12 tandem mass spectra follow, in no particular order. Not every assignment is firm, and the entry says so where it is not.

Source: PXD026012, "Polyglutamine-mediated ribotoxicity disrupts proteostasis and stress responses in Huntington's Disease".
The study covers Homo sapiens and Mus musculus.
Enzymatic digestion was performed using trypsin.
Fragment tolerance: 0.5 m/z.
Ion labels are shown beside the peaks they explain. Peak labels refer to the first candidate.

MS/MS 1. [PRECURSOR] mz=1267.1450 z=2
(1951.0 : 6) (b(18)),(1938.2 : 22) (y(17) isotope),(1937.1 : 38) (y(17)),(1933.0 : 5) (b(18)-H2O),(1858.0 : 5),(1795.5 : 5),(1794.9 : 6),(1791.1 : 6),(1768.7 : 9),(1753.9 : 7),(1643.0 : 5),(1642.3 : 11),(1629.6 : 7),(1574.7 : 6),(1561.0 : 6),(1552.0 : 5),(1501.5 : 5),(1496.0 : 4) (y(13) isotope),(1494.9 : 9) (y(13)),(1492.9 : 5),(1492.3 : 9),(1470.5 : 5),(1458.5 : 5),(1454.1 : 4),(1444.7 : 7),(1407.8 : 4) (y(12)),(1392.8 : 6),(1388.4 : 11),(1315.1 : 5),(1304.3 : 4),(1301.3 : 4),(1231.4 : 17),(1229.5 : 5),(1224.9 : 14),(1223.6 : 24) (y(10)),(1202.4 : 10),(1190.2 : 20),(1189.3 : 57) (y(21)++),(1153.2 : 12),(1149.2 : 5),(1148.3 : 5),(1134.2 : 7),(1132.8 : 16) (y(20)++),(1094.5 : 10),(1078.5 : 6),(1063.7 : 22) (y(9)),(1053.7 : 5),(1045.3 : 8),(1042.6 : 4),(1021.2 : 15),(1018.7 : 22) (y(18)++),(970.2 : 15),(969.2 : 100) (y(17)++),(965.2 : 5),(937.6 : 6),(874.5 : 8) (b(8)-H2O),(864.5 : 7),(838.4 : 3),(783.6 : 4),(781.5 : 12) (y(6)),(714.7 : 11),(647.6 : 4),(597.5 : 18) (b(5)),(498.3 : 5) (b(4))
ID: (carb)-ILDIVPPTFSALC(cam)PANPTC(cam)IYK (0.35)

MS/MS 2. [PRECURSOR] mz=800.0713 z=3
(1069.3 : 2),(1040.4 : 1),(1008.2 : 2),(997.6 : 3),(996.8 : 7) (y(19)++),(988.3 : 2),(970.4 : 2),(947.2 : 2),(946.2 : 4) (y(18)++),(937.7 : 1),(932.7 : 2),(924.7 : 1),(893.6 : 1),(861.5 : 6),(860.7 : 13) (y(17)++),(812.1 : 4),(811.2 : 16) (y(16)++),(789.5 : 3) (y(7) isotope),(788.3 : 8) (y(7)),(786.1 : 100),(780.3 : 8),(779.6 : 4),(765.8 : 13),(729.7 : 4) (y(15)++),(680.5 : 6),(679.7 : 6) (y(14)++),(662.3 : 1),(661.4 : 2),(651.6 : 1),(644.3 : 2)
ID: YGGETK(carb)VYVGNLGTGAGKGELER (0.20); else (carb)-YGGETKVYVGNLGTGAGKGELER (0.15)
Same sequence; the site is what is uncertain.

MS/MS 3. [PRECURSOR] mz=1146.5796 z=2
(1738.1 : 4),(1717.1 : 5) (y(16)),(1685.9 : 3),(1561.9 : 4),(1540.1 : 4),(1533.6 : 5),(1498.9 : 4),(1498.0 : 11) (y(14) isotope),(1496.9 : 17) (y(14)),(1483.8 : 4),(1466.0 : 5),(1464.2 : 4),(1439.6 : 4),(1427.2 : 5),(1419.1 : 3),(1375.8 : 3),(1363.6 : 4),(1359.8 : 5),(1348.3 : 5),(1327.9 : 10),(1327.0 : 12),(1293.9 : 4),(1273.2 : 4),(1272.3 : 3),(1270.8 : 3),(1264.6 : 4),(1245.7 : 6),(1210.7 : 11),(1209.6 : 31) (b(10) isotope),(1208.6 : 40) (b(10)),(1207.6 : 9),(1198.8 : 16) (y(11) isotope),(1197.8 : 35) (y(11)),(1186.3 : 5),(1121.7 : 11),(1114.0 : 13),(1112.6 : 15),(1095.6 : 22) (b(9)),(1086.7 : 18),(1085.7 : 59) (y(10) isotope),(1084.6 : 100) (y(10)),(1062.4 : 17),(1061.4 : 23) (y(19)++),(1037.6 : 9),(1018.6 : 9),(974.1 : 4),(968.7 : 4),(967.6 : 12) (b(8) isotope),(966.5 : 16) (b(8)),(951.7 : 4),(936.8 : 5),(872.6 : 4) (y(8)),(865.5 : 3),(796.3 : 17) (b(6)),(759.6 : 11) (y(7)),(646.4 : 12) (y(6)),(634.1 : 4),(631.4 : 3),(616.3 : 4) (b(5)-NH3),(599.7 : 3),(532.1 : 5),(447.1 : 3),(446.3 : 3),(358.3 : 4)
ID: (carb)-QQFEGYGLEIPDILNASNLK (0.90)
Modifications: carbamylation on the N-terminus; Molecular formula: C102H158N26O34; Backbone bonds with an ion: 9 of 19; Residues whose order the peaks leave open: Q2-E4, G5-Y6, G7-L8, P11-D12, N15-K20

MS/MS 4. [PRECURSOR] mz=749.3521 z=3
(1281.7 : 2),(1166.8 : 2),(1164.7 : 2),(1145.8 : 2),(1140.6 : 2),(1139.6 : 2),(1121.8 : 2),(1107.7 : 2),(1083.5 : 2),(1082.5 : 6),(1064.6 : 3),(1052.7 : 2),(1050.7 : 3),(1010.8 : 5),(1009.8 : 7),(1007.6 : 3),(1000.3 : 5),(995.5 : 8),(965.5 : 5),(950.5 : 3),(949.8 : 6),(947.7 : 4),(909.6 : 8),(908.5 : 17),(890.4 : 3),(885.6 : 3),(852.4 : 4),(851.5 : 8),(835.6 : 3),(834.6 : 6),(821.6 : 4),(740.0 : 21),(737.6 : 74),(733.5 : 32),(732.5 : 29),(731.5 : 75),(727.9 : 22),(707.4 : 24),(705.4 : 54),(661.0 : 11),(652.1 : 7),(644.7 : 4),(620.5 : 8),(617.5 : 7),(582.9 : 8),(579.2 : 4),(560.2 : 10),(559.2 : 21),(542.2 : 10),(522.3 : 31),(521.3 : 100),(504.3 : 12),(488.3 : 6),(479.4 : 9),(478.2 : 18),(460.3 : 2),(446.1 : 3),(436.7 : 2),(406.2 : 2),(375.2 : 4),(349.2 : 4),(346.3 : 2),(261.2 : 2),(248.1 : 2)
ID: none found

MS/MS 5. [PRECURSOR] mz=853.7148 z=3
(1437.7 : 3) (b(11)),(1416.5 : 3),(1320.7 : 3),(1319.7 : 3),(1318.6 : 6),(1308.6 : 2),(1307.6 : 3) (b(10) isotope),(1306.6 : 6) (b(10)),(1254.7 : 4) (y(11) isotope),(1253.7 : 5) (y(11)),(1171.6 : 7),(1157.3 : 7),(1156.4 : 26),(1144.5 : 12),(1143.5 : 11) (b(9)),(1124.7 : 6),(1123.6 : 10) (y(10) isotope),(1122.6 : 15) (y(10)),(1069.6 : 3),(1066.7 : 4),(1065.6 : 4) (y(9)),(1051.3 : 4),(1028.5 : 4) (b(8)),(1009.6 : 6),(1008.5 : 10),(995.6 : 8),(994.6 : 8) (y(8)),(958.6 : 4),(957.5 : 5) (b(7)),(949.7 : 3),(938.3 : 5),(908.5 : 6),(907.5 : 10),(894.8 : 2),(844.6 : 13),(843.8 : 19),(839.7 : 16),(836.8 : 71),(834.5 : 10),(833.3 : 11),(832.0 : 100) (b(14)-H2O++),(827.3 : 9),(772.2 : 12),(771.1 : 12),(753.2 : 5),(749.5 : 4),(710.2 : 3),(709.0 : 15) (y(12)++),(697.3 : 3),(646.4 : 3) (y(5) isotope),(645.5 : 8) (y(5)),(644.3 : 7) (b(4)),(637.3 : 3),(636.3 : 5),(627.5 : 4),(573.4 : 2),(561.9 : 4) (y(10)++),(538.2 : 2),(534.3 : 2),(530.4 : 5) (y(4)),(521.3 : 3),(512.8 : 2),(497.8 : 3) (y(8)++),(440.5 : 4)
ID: (carb)-ERWEQGQADYMGADSFDNIKR (0.85)
Modifications: carbamylation on the N-terminus; Molecular formula: C108H159N33O38S; Backbone bonds with an ion: 10 of 20; Residues whose order the peaks leave open: E1-E4, Q5-Q7, D14-F16, N18-R21

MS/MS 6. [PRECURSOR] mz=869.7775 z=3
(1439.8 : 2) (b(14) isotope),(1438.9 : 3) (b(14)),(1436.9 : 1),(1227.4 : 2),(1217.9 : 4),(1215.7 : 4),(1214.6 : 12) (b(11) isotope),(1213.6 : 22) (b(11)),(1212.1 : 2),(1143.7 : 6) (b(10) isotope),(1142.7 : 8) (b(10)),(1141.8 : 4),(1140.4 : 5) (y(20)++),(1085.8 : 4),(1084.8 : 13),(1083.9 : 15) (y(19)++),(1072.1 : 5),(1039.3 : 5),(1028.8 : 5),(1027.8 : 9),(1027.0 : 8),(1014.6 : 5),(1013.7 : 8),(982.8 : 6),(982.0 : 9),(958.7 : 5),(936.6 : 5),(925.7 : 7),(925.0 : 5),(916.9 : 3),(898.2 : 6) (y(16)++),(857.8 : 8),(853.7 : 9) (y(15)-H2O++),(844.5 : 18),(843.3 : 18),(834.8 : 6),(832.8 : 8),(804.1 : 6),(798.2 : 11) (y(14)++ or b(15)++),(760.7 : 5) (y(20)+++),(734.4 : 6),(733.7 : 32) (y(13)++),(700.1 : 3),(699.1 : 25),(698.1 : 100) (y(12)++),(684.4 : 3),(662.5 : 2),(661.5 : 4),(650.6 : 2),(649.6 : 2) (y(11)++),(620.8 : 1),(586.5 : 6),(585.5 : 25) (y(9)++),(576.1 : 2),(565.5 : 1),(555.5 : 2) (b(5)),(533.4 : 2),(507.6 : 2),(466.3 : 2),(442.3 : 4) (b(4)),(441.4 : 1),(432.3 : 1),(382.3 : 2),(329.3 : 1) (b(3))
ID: (carb)-LTAIIEEAEEAPGARPQLQDAWR (0.90)
Modifications: carbamylation on the N-terminus; Molecular formula: C113H179N33O38; Backbone bonds with an ion: 8 of 22; Residues whose order the peaks leave open: L1-A3, A8-E10, G13-A14, R15-R23

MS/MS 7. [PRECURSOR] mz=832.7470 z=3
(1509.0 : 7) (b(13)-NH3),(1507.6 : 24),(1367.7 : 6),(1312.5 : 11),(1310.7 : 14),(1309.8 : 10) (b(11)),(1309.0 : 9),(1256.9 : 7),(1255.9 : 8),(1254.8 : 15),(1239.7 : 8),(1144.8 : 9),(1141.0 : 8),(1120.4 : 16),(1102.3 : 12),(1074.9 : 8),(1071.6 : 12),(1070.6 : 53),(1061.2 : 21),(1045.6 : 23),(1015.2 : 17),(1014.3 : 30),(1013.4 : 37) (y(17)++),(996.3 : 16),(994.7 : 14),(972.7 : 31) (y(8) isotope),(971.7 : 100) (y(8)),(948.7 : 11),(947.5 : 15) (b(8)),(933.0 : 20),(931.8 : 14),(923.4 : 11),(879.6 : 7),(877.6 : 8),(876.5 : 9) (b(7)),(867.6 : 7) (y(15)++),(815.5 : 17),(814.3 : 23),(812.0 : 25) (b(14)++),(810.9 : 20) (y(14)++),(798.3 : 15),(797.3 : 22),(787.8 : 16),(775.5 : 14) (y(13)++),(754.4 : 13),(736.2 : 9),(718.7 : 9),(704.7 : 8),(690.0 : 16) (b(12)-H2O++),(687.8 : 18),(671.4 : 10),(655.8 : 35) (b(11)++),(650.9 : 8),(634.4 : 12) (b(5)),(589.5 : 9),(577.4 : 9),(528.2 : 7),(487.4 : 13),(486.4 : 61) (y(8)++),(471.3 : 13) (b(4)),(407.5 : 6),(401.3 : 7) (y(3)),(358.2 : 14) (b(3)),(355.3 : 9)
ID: (carb)-TNVLYELAQYASEPSEQELLR (0.85)
Modifications: carbamylation on the N-terminus; Molecular formula: C109H170N28O39; Backbone bonds with an ion: 10 of 20; Residues whose order the peaks leave open: T1-V3, Q9-A11, S12-E13, S15-E18, L19-R21

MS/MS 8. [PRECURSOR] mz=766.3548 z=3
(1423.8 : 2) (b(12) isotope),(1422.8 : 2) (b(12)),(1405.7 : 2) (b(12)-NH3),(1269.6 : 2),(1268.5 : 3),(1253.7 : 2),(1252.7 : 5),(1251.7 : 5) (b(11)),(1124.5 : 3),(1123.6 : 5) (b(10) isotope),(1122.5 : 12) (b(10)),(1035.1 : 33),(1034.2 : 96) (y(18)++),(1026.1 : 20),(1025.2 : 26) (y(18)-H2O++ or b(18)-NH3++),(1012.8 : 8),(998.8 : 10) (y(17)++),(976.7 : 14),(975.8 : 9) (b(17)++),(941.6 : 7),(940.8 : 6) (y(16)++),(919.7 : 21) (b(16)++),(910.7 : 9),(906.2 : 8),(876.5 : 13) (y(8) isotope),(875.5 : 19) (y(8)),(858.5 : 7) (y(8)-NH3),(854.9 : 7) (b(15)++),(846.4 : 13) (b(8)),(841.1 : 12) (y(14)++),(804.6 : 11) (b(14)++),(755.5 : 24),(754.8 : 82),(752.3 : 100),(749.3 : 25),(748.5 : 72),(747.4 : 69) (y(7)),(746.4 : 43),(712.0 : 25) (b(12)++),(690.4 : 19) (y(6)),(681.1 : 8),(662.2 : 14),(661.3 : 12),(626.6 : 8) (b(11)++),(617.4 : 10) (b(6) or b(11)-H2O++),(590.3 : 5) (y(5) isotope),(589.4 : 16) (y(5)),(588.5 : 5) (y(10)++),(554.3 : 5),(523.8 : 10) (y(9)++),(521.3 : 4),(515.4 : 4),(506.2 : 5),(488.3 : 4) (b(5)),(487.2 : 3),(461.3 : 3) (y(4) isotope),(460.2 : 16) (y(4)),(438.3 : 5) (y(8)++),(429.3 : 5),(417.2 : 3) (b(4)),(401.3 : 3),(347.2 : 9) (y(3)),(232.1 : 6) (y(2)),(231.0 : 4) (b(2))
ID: TEADAEKTFEEK(carb)QGTEIDGR (0.90)
Modifications: carbamylation on K12; Molecular formula: C94H149N27O40; Backbone bonds with an ion: 15 of 19; Residues whose order the peaks leave open: T1-E2, K7-T8, F9-E10, G19-R20

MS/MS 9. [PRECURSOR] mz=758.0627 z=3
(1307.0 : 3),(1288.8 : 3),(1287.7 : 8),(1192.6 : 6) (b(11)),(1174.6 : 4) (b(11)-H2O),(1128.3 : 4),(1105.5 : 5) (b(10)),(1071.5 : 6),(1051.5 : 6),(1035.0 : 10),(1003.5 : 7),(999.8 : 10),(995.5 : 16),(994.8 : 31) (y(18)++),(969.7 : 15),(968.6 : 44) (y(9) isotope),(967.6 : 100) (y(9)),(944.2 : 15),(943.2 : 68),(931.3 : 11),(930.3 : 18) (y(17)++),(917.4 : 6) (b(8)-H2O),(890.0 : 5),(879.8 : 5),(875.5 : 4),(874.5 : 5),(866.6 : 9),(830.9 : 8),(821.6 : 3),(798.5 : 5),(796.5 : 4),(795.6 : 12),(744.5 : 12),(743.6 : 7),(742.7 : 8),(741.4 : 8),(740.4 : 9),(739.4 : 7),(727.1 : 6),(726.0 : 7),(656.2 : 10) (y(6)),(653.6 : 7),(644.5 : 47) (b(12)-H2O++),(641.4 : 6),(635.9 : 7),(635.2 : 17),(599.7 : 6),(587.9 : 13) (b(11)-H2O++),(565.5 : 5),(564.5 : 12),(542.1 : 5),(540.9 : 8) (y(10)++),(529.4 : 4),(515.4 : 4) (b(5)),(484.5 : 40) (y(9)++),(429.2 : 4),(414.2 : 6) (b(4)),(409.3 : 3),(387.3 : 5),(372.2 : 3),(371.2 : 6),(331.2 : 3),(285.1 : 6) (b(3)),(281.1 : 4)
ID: (carb)-GAIETYQEVASLPDVPADLLK (0.40)

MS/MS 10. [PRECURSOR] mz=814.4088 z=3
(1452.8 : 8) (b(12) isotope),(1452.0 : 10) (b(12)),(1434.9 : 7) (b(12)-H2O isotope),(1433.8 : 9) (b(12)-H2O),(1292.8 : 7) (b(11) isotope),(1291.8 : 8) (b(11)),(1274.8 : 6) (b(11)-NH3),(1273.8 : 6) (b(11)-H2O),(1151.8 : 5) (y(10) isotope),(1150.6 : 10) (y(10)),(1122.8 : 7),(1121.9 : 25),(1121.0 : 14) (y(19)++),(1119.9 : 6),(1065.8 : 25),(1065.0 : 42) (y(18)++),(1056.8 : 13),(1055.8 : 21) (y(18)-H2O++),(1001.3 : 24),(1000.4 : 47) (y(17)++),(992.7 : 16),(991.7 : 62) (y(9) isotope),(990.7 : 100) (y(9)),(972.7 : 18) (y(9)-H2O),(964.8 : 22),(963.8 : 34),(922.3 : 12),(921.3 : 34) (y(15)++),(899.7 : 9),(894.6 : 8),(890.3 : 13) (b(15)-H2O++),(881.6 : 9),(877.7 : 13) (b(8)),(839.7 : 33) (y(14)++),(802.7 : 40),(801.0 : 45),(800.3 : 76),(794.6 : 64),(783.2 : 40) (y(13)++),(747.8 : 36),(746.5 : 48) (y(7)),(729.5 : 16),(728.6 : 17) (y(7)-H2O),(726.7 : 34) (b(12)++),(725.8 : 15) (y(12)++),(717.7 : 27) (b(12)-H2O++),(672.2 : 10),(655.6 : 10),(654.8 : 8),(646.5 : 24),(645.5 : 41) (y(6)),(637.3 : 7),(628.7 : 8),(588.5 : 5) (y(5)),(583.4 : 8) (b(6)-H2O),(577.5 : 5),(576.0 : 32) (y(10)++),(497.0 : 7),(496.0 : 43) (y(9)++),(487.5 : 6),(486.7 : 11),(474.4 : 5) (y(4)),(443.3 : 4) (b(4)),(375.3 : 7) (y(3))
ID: EAIEGTYIDK(carb)KC(cam)PFTGNVSIR (0.60); else EAIEGTYIDKK(carb)C(cam)PFTGNVSIR (0.25)
Same sequence; the site is what is uncertain.

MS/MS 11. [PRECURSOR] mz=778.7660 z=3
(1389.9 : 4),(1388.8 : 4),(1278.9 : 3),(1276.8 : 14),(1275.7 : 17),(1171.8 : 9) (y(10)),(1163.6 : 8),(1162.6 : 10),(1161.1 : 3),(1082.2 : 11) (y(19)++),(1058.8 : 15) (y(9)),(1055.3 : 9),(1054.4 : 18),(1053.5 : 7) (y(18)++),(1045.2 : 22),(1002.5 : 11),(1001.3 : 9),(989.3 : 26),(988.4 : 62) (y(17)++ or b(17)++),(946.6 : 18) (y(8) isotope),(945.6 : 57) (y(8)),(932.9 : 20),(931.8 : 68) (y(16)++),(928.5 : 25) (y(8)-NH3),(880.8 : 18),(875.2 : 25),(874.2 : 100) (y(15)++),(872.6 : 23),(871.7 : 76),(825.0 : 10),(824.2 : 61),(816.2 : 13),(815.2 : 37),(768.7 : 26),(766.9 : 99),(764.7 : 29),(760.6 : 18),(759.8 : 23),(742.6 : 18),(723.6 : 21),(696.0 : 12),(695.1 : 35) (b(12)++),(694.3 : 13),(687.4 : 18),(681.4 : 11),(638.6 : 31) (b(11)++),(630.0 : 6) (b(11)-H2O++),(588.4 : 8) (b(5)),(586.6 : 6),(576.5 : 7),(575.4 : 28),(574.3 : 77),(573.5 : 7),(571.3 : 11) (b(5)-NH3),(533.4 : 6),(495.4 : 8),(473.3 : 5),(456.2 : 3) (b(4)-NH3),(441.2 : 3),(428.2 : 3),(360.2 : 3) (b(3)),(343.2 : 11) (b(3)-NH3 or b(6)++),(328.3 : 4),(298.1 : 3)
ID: K(carb)GMLDPLEVHLLDFPNIVIK (0.45); else (carb)-KGMLDPLEVHLLDFPNIVIK (0.40)
Same sequence; the site is what is uncertain.

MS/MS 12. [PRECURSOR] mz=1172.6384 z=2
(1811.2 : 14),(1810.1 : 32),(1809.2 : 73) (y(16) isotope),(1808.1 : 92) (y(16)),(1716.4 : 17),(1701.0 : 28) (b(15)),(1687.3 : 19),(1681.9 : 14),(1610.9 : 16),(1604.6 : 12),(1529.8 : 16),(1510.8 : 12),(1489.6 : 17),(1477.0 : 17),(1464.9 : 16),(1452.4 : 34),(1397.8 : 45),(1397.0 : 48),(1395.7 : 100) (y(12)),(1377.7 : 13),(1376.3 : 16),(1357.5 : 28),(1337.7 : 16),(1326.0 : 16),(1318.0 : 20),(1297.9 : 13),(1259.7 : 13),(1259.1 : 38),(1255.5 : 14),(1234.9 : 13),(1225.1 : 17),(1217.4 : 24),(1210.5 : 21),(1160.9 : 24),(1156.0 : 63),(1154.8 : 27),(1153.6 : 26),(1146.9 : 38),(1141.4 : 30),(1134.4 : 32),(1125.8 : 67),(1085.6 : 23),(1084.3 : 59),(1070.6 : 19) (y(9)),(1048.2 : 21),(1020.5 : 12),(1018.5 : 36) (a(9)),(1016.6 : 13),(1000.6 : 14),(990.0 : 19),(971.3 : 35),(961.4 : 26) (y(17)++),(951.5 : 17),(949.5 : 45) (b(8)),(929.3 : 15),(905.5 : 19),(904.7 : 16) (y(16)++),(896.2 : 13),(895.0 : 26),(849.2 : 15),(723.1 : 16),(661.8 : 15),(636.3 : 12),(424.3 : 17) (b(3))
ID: YFILPDSLPLDTLLVDVE(cam)PK (0.15); else YFILPDSLPLDTLLVD(cam)VEPK (0.15)
Same sequence; the site is what is uncertain.